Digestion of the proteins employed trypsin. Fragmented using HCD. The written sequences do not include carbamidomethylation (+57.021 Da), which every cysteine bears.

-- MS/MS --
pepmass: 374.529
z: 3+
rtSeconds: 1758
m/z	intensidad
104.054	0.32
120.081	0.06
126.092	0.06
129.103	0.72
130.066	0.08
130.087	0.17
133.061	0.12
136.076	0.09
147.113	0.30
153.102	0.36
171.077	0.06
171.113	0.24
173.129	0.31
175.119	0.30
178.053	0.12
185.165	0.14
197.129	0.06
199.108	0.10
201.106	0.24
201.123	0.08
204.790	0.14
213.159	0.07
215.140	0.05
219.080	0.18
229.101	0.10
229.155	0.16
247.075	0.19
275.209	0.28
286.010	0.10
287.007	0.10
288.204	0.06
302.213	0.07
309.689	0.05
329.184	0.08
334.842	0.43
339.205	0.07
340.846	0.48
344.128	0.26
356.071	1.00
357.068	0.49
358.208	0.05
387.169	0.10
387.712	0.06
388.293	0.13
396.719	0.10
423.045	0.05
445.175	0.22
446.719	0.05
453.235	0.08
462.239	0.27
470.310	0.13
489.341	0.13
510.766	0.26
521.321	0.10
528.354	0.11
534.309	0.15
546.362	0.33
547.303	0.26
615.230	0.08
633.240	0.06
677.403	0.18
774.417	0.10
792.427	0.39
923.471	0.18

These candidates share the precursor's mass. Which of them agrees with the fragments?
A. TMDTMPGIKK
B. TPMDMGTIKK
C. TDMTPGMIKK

Choice B (TPMDMGTIKK). Matched b and y ions: 4 for A, 15 for B and 4 for C.

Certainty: 99%
Fragment annotation: 147.11 [y1], 275.21 [y2], 388.29 [y3], 489.34 [y4], 546.36 [y5], 677.40 [y6], 339.21 [y6(2+)], 792.43 [y7], 396.72 [y7(2+)], 923.47 [y8], 462.24 [y8(2+)], 510.77 [y9(2+)], 340.85 [y9(3+)], 199.11 [b2], 445.18 [b4], 633.24 [b6], 129.10 [y1-H2O], 130.09 [y1-NH3], 528.35 [y5-H2O], 774.42 [y7-H2O], 387.71 [y7-H2O(2+)], 453.24 [y8-H2O(2+)], 615.23 [b6-H2O], 171.11 [a2], 344.13 [internal PMD], 104.05 [immonium M]